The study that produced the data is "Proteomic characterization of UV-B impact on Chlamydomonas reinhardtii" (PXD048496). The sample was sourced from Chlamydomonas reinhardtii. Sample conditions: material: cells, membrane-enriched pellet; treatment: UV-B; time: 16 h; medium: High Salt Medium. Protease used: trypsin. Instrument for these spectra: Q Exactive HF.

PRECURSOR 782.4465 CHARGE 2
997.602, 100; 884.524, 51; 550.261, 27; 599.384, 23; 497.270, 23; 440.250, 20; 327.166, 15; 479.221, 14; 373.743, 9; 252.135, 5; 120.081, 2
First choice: QPAAQAIDGLPTLLR (prob. 60%); else other (prob. 40%)
Observed mass: 1562.878 Da
Fragment assignments: b5-NH3 at 479.221, b6-NH3 at 550.261, y5 at 599.384, y8 at 884.524, y9 at 997.602